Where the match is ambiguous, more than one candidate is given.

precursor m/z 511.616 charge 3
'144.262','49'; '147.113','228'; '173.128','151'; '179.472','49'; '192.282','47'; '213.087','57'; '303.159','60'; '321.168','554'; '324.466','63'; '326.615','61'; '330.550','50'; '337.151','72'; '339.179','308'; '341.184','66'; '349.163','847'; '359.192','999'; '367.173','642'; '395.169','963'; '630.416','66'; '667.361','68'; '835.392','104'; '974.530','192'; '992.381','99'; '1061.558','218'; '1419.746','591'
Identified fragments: {"y1": 147.113, "a2": 173.128, "y3-H2O": 341.184, "y3": 359.192, "b9": 1061.558, "y12": 1419.746}
Rank 1: LSYDRLAEILPDK, probability 0.90
Mods: none; Chemical formula: C69H113N17O22; Monoisotopic mass: 1531.8246 Da; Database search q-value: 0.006; Species: Caenorhabditis elegans; Measured neutral mass: 1531.826 Da

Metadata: The sample was sourced from Caenorhabditis elegans. Sample details: material: whole worm lysate, RNA bait pulldown; time: gravid adult; medium: NGM plates with E. coli HB101. The digestion used trypsin. The mass spectrometer used for acquisition was Q Exactive. Fragment peaks have been charge-reduced to 1+ wherever their charge could be determined.